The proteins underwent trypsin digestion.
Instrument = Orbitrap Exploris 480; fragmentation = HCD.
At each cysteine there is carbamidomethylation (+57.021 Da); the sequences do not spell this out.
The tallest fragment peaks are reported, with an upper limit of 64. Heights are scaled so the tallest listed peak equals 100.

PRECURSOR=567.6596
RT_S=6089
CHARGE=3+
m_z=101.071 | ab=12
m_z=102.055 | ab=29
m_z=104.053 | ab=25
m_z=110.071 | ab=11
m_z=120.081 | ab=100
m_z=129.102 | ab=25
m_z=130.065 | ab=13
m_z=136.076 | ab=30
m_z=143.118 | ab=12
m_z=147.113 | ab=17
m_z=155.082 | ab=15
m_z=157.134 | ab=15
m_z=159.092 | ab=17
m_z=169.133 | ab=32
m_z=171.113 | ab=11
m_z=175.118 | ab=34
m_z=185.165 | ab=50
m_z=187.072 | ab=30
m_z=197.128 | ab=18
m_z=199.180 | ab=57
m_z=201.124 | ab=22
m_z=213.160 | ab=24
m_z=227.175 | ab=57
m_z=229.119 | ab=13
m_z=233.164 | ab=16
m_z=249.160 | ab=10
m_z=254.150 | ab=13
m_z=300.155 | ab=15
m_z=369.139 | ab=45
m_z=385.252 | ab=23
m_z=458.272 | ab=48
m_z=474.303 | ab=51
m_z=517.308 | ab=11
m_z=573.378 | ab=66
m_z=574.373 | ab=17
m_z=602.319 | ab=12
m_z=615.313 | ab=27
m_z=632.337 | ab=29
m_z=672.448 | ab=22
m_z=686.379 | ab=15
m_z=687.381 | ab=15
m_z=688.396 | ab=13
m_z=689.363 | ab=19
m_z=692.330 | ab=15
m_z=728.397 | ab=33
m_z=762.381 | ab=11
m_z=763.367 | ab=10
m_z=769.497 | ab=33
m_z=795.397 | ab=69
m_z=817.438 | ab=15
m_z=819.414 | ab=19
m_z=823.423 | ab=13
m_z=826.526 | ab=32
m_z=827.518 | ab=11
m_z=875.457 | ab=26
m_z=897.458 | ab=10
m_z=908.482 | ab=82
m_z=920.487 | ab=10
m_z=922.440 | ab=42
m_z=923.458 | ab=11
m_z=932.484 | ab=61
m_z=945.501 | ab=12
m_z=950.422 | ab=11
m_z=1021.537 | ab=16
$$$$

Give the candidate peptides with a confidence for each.
1) ISREEIFGPVVSVIR [almost certain]

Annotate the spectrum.
ion	m/z
F immonium	120.08
y5	573.38
b8	932.48
y4	474.30
y1	175.12
b6	728.40
y7	769.50
y8	826.53
E immonium	102.06
b5	615.31
b7	875.46
y7^2	385.25
b2	201.12
y6	672.45
internal GPV	254.15
Probably mixed in: LLLYDALSAR (2+, m/z 567.83): b2 227.18, y5 517.31, y6 632.34, y7 795.40, y8 908.48